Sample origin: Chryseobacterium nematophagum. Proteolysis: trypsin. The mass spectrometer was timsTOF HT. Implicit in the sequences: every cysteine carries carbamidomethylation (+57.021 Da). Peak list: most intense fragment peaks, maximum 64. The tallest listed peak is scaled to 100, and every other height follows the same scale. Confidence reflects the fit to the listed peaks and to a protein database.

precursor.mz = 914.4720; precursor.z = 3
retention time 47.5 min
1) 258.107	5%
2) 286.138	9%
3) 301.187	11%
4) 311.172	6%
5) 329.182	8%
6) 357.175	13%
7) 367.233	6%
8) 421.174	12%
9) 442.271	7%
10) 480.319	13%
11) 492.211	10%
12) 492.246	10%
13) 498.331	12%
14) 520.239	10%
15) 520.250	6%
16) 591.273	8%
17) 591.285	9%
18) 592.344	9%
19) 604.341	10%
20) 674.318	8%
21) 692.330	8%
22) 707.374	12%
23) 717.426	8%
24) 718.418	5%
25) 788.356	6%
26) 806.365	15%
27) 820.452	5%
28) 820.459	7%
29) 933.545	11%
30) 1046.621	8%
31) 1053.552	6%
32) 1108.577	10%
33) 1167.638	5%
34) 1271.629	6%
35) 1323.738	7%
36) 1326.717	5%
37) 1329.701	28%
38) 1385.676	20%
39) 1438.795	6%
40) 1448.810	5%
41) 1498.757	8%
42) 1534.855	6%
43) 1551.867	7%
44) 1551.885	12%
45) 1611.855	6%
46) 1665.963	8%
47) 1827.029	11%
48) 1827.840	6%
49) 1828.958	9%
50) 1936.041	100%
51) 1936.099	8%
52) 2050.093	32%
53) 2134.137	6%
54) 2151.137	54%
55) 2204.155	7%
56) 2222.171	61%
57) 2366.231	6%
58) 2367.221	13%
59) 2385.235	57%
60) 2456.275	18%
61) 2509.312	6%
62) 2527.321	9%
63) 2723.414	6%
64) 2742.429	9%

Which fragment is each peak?
301.187: y3 +PGK, 592.344: y5 +KY, 707.374: y6 +D, 820.459: y7 +I, 933.545: y8 +I, 1046.621: y9 +I, 1448.810: y13, 1936.041: y17, 2050.093: y18 +N, 2151.137: y19 +T, 2222.171: y20 +A, 2385.235: y21 +Y, 2456.275: y22 +A, 2527.321: y23 +A, 286.138: b3 +VDA, 357.175: b4 +A, 520.239: b5 +Y, 591.273: b6 +A, 692.330: b7 +T, 806.365: b8 +N, 2134.137: y19-NH3, 2204.155: y20-H2O, 2367.221: y21-H2O, 2509.312: y23-H2O, 674.318: b7-H2O, 788.356: b8-H2O, 329.182: a4, 492.246: a5, 258.107: int DAA, 421.174: int DAAY

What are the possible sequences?
VDAAYATNPNYITSDVIIIDKYPGK
Chance of being right: 99%

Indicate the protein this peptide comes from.
RagB/SusD family nutrient uptake outer membrane protein (D1632_03600, A0A3M7LG37), residues 373 to 397.

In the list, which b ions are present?
b3, b4, b5, b6, b7 and b8.